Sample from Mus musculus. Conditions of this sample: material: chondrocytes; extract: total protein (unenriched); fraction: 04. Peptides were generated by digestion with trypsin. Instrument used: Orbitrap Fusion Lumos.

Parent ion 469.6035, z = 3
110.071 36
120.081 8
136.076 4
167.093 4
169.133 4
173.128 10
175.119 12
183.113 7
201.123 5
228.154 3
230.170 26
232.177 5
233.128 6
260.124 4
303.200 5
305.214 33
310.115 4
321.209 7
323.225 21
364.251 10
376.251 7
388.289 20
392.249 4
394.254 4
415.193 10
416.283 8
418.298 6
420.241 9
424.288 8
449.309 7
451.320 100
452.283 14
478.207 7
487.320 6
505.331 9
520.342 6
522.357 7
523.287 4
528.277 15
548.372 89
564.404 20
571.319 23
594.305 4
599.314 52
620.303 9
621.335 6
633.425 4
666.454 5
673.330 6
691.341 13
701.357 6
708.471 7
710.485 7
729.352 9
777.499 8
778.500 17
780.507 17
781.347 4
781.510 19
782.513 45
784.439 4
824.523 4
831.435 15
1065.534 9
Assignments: y1 (451.320), y2 (548.372), b3 (415.193), b4 (528.277), b5 (599.314), a5 (571.319), Imm-Y (136.076), cleaved tag (305.214)
Interpretation: REELAPYPK(tmtpro)
Reliability: firm
Monoisotopic mass: 1405.7890 Da
Precursor mass error: -0.2 ppm
Explained intensity: 38%
Backbone bonds with an ion: 5 of 8
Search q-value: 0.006
Protein's organism: Mus musculus
Order taken from the database: R1-E3, P6-Y7